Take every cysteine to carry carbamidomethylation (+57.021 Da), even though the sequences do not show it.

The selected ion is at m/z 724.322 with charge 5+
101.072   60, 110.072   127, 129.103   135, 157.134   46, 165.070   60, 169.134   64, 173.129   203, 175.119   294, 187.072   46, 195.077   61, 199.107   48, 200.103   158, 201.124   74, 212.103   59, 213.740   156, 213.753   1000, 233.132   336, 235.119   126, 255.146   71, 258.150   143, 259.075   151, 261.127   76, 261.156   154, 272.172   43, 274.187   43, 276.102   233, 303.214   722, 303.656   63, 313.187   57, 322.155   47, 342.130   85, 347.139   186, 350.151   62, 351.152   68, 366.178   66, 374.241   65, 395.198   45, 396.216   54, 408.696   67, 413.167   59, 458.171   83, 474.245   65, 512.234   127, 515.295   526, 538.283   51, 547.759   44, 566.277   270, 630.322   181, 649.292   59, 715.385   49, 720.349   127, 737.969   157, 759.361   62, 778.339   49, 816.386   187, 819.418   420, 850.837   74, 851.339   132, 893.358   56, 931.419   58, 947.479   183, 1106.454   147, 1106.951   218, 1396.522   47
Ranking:
1. M[Oxidation]LPHAPGVQM[Oxidation]QAIPEDAVHEDSGDEDGEDPDKR (confidence 90%)
Calculated monoisotopic mass: 3616.5682 Da
Share of listed intensity explained: 66%
Backbone bonds with an ion: 15 of 32
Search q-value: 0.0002
Stretches of unproven order: M1-L2, P3-A5, P6-G7, Q11-I13, P14-V18, H19-E25, P30-D31
Peak identities:
  101.072 immonium Q
  110.072 immonium H
  175.119 y_1
  187.072 internal DA
  200.103 internal QA
  233.132 a_2
  235.119 internal PH
  258.150 y_4(2+)
  261.127 b_2
  276.102 internal QM[Oxidation]
  303.214 y_2
  313.187 internal QAI
  342.130 internal PED
  347.139 internal M[Oxidation]QA
  366.178 internal VHE
  408.696 y_7(2+)
  413.167 internal PEDA
  474.245 b_9(2+)
  512.234 internal PEDAV
  515.295 y_4
  538.283 a_5
  547.759 b_10(2+)
  566.277 b_5
  630.322 y_5
  649.292 internal PEDAVH
  720.349 b_7
  737.969 y_20(3+)
  759.361 y_6
  816.386 y_7
  819.418 b_8
  850.837 y_15(2+)
  851.339 y_15(2+) M+1
  931.419 y_8
  947.479 b_9
  1106.454 y_20(2+)
  1106.951 y_20(2+) M+1

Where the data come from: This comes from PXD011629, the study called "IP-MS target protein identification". Monoclonal antibodies were used to immunoprecipitate their target proteins from cell culture extracts, maize or zebrafish tissue lysates. The specific bands, identified by comparison with a negative antibody control on SDS-PAGE and Western blot, were excised and analysed by LC-MS/MS to identify the antigen. Sample details: material: SDS-PAGE gel band of immunoprecipitate; treatment: immunoprecipitation with monoclonal antibody; extract: antibody pull-down, in-gel digest. Enzyme used for proteolysis: trypsin. Fragmentation type: HCD.